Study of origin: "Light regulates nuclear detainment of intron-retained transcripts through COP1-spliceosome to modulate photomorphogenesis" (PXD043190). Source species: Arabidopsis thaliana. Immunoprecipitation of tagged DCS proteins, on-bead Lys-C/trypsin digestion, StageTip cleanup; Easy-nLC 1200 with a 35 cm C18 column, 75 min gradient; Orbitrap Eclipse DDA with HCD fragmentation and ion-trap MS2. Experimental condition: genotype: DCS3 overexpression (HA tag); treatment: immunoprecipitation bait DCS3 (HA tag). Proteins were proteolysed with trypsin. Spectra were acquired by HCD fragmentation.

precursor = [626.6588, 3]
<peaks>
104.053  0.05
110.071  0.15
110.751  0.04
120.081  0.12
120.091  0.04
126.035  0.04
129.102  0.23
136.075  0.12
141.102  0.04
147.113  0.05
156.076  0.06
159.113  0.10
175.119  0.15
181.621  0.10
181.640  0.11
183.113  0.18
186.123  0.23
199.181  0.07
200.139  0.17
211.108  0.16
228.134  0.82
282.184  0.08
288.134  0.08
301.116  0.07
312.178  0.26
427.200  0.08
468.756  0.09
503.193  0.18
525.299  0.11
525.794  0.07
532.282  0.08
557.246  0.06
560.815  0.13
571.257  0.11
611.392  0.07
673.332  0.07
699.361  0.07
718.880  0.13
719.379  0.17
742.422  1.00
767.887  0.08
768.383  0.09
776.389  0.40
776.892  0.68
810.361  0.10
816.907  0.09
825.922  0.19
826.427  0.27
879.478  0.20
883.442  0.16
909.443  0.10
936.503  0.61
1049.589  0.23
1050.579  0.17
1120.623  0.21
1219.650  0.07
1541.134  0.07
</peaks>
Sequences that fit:
1) INVN[Deamidated]GGAMAIGHPLGATGAR: fairly high
Modifications: deamidation on N4; Elemental formula: C79H132N26O25S; Calculated monoisotopic mass: 1876.9578 Da; Error: -1.7 ppm; Explained intensity: 64%; Cleavages seen: 11 of 19; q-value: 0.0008; Organism: Arabidopsis thaliana; Observed mass: 1876.955 Da; Residues whose order the peaks leave open: I1-N2, G5-M8, P13-L14, G15-G18
Peaks accounted for: M immonium (104.053), H immonium (110.071), y(1) (175.119), a(2) (200.139), b(2)-NH3 (211.108), b(2) (228.134), internal N[Deamidated]GGA (301.116), y(10)^2 (468.756), y(11)^2 (525.299), y(6) (532.282), y(12)^2 (560.815), y(16)^2 (718.880), y(16)^2+i (719.379), y(8) (742.422), y(17)^2 (776.389), y(17)^2+i (776.892), b(18)^2 (816.907), y(18)^2 (825.922), y(18)^2+i (826.427), y(9) (879.478), y(10) (936.503), y(11) (1049.589), y(12) (1120.623)